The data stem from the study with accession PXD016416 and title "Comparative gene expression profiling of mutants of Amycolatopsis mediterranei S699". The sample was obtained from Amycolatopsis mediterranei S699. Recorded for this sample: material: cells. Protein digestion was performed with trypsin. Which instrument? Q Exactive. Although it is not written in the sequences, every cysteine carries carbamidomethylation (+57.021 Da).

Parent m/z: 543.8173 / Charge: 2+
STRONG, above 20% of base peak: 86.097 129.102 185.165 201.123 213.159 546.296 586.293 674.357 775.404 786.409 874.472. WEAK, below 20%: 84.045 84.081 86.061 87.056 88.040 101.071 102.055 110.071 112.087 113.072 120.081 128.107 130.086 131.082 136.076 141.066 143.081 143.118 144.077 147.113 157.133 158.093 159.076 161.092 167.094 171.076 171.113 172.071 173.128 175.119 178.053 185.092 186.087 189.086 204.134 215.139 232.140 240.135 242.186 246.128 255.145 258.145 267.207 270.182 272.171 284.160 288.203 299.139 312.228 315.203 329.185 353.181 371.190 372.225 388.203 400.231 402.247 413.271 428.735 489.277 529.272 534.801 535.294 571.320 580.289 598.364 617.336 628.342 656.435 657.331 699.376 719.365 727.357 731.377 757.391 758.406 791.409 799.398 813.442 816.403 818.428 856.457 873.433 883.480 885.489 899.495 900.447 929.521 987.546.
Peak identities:
* 86.10 = immonium L/I
* 112.09 = immonium R-NH3
* 131.08 = TG-CO internal
* 141.07 = TG-H2O internal
* 143.12 = GI-CO internal
* 158.09 = y(1)-NH3
* 159.08 = TG internal
* 171.11 = GI internal
* 173.13 = VT-CO internal
* 175.12 = y(1)
* 185.17 = a(2)
* 186.09 = GAG internal
* 201.12 = VT internal
* 213.16 = b(2)
* 232.14 = y(2)
* 240.14 = VTG-H2O internal
* 258.15 = VTG internal
* 312.23 = b(3)
* 388.20 = y(9)^2+
* 402.25 = y(4)
* 413.27 = b(4)
* 428.74 = y(10)-H2O^2+
* 489.28 = y(5)
* 529.27 = y(6)-NH3
* 546.30 = y(6)
* 617.34 = y(7)
* 657.33 = y(8)-NH3
* 674.36 = y(8)
* 757.39 = y(9)-H2O
* 775.40 = y(9)
* 856.46 = y(10)-H2O
* 874.47 = y(10)
Possible peptides:
- VLVTGAGSGIGR 50%
- VIVTGAGSGIGR 50%
Probable second peptide in the scan: STLSLGEGAPR (2+, m/z 544.29): b(2) 189.09, y(2) 272.17, y(4) 400.23, y(6) 586.29, y(7) 699.38, y(8) 786.41, b(9) 816.40, y(9) 899.50